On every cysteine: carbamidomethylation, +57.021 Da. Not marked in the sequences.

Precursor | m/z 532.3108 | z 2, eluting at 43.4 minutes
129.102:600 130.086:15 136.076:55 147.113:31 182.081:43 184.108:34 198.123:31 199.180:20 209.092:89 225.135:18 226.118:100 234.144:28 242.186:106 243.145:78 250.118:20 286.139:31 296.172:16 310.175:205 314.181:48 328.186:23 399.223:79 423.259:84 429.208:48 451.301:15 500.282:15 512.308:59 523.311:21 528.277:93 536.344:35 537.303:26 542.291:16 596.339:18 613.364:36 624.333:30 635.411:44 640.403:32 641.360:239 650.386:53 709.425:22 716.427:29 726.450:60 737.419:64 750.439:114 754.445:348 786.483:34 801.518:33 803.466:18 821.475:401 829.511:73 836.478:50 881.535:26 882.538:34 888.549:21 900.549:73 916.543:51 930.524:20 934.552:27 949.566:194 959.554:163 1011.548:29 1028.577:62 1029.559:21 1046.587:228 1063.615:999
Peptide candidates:
1) NKADVILKY - 99%
Modifications: none
Chemical formula: C49H82N12O14
Error: -0.3 ppm
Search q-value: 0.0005
Measured neutral mass: 1062.607 Da
Stretches of unproven order: none
What each peak is: 136.076: Y immonium; 182.081: y1; 225.135: b2-H2O; 226.118: b2-NH3; 242.186: int LK; 243.145: b2; 286.139: int ADV; 296.172: b3-H2O; 310.175: y2; 314.181: b3; 328.186: int DVI; 399.223: int ADVI; 423.259: y3; 429.208: b4; 500.282: a5; 528.277: b5; 536.344: y4; 613.364: a6; 624.333: b6-NH3; 635.411: y5; 641.360: b6; 726.450: a7; 737.419: b7-NH3; 750.439: y6; 754.445: b7; 803.466: y7-H2O; 821.475: y7; 882.538: b8; 949.566: y8; 1063.615: precursor

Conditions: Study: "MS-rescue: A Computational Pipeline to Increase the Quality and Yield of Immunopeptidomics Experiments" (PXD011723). Species of origin: Homo sapiens. Experimental condition: strain: Jurkat; material: cells; health: T-cell acute lymphoblastic leukemia; treatment: lysis with sodium deoxycholate; dose: 0.25% (w/v); extract: HLA class I immunoprecipitation (W6/32); fraction: pooled odd fractions. The analysis was done without digesting the sample with a protease. Instrument: Orbitrap Fusion Lumos.